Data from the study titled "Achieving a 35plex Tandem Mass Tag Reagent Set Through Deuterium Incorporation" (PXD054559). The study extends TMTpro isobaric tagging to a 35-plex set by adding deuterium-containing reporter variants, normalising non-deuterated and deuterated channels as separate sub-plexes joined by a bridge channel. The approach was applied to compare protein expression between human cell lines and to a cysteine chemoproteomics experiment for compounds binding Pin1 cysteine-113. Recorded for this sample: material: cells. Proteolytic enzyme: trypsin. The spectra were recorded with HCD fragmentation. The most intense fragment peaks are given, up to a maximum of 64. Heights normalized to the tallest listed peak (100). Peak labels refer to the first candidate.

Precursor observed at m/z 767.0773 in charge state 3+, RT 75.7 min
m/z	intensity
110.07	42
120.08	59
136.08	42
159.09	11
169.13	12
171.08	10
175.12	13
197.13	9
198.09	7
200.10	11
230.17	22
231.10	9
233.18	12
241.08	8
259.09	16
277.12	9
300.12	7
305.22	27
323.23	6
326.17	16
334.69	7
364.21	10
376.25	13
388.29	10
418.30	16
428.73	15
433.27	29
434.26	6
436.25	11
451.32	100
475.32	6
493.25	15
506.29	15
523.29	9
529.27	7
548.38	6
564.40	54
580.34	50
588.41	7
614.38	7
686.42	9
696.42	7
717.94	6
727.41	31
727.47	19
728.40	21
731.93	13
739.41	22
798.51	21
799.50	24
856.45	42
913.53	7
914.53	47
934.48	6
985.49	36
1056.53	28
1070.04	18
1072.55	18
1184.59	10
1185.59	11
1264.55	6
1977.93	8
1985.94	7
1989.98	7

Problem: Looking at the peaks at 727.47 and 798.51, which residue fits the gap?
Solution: Measured gap 71.04 versus residue mass 71.04: a match to alanine (A).

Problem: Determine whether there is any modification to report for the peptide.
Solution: Yes, modified as follows: a TMTpro tag on the N-terminus and a TMTpro tag on K14.

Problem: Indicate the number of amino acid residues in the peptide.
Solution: Number of residues: 14.

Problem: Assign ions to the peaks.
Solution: 451.32 [y(1) +K(tmtpro)] | 564.40 [y(2) +L] | 727.47 [y(3) +Y] | 798.51 [y(4) +A] | 433.27 [b(1) +(tmtpro)-Q] | 580.34 [b(2) +F] | 727.41 [b(3) +F] | 856.45 [b(4) +E] | 985.49 [b(5) +E] | 1056.53 [b(6) +A] | 1184.59 [b(7) +Q] | 200.10 [AQ internal] | 231.10 [TE internal] | 241.08 [EE-H2O internal] | 259.09 [EE internal] | 277.12 [FE internal] | 120.08 [Imm-F] | 136.08 [Imm-Y] | 305.22 [cleaved tag] | 1185.59 [b(7) isotope]

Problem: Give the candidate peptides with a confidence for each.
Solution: (tmtpro)-QFFEEAQSTEAYLK(tmtpro)
Estimated confidence: 0.99

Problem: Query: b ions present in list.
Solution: b1, b2, b3, b4, b5, b6 and b7.

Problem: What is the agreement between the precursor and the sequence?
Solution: Error +3.1 ppm vs. calculated m/z 767.0749.

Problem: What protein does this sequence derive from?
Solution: Desmoplakin (DSP, P15924), residues 380 to 393.

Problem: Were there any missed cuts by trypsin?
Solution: There are none.